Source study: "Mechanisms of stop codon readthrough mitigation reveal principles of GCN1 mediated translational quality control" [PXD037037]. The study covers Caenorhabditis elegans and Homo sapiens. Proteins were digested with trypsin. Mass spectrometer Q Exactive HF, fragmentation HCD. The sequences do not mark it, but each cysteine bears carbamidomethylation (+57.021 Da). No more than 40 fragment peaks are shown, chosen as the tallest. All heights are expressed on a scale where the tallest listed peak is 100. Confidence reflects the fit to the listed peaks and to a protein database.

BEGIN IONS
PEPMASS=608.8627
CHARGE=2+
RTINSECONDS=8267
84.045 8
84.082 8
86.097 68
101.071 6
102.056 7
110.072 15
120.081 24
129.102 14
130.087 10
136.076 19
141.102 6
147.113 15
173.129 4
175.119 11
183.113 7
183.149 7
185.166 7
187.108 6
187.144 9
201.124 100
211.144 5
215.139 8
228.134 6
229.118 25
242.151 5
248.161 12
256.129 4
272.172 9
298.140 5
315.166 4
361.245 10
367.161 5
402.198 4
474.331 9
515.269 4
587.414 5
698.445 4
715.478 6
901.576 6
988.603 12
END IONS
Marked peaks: 147.113 y1 +K | 248.161 y2 +T | 361.245 y3 +L | 474.331 y4 +L | 587.414 y5 +I | 715.478 y6 +Q | 901.576 y8 +SV | 988.603 y9 +S | 229.118 b2 +DL | 129.102 y1-H2O | 130.087 y1-NH3 | 698.445 y6-NH3 | 298.140 b3-H2O | 201.124 a2 | 187.108 SV internal | 187.144 LT-CO internal | 215.139 LT internal | 228.134 VQ internal | 242.151 QI internal | 315.166 SVQ internal | 402.198 SSVQ internal | 84.045 immonium Q-NH3 | 84.082 immonium K-NH3 | 86.097 immonium L/I | 101.071 immonium Q
Call: DLSSVQILLTK
Posterior probability: 99%
Theoretical neutral mass: 1215.7075 Da
Matched intensity: 73%
Cleavages seen: 8 of 10
Protein's organism: Caenorhabditis elegans